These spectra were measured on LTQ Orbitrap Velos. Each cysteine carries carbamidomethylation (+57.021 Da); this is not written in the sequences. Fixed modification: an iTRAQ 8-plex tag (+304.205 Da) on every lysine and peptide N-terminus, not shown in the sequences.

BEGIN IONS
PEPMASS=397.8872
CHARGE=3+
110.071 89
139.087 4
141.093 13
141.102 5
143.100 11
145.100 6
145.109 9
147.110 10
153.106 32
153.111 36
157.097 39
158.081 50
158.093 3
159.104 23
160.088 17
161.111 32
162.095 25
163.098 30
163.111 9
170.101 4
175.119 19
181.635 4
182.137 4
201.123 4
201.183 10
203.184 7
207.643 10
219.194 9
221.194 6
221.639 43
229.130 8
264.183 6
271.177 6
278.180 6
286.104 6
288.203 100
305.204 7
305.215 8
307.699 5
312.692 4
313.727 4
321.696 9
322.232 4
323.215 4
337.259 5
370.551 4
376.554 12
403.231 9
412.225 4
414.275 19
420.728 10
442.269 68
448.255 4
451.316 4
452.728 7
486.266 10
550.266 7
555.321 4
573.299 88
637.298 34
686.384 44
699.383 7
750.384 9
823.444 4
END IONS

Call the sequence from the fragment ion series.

For precursor m/z 397.8872 and charge 3+: neutral mass 1190.640 Da.

y series from the C-terminal end, starting value H2O + H+ (19.018):
y1 175.119: +156.101 = R
y2 288.203: +113.084 = L/I
y3 403.231: +115.028 = D
y4 550.266: +147.035 = M(+15.99)
y5 637.298: +87.032 = S
y6 750.384: +113.086 = L/I
The gap from the last y ion to the whole peptide (MH+) is 441.26, which corresponds to H with the terminal +304.21

It matches HISM(ox)DLR, which is 1190.638 Da by calculation. The masses do not tell L from I, so that choice is not read from the ladders.

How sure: near certain, 99%
Fragment matches:
m/z 110.071: Imm-H
m/z 158.093: y1-NH3+
m/z 175.119: y1+
m/z 221.639: b1++
m/z 271.177: y2-NH3+
m/z 278.180: b2++
m/z 288.203: y2+
m/z 305.215: whole tag
m/z 312.692: b3-H2O++
m/z 321.696: b3++
m/z 376.554: prec-CH4SO+++
m/z 403.231: y3+
m/z 414.275: a1+
m/z 442.269: b1+
m/z 452.728: b5++
m/z 486.266: y4-CH4SO+
m/z 550.266: y4+
m/z 573.299: y5-CH4SO+
m/z 637.298: y5+
m/z 686.384: y6-CH4SO+
m/z 750.384: y6+